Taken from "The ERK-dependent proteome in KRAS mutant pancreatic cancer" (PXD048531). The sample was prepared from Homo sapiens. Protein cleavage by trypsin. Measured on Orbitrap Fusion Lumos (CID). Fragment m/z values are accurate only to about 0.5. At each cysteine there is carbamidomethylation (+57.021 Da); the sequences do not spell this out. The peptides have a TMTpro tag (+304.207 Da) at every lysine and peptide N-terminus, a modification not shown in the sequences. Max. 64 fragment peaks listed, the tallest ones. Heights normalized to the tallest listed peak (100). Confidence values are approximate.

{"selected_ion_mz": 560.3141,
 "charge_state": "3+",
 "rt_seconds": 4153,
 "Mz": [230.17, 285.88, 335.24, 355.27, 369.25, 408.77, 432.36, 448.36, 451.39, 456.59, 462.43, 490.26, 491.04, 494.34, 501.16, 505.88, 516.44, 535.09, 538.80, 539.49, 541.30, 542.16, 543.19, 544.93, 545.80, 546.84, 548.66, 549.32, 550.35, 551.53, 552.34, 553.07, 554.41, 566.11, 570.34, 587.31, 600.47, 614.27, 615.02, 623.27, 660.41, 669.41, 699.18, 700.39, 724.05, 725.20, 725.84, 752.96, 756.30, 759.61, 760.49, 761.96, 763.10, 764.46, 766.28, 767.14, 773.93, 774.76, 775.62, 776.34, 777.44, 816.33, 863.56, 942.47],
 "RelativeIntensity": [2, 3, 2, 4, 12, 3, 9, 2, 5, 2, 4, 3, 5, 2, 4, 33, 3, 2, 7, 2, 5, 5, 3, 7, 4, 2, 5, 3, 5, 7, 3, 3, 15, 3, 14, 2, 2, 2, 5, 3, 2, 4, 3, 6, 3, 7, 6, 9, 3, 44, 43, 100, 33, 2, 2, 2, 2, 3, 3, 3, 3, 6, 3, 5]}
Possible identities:
- APNLYM(ox)VPQGIR (70%)
- something else (30%)
Matched peaks: 570.34 (y5), 669.41 (y6), 335.24 (y6²⁺), 816.33 (y7), 408.77 (y7²⁺), 490.26 (y8²⁺), 587.31 (b3), 700.39 (b4), 863.56 (b5), 432.36 (b5²⁺), 505.88 (b6²⁺), 752.96 (b11²⁺), 554.41 (parent-H2O³⁺)